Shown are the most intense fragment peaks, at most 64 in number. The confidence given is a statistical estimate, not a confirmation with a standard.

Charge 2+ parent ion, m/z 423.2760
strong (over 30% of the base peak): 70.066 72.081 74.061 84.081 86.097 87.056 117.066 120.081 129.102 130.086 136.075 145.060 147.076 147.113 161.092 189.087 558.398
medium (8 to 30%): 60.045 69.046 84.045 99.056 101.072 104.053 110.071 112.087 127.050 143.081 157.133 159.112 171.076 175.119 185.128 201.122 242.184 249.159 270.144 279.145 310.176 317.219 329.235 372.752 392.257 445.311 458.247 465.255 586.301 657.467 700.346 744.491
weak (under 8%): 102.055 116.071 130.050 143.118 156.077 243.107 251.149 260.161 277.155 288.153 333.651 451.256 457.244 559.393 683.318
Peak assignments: y1 +K at 147.113, y3 +GI at 317.219, y4 +K at 445.311, y5 +I at 558.398, y6 +V at 657.467, y6++ at 329.235, y7 +S at 744.491, y7++ at 372.752, b2 +TS at 189.087, b3 +V at 288.153, y1-H2O at 129.102, y1-NH3 at 130.086, y2-H2O at 242.184, b2-H2O at 171.076, b3-H2O at 270.144, a1 at 74.061, a2 at 161.092, a3 at 260.161, imm(S) at 60.045, imm(V) at 72.081, imm(K-NH3) at 84.081, imm(L/I) at 86.097
Peptide candidates:
  TSVIKGIK (confident)
Mods: none
Formula: C38H72N10O11
Calculated mass: 844.5382 Da
Precursor error: -0.9 ppm
Bond coverage: 6 of 7
Precursor neutral mass: 844.537 Da
Order taken from the database: G6-I7

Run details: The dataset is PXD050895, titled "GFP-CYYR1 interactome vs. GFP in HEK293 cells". Sample from Homo sapiens. Conditions of this sample: strain: HEK293; material: cell lysate; extract: GFP-Trap affinity pull-down. Digest: trypsin. The measurements used Q Exactive HF-X as the mass spectrometer and HCD for fragmentation.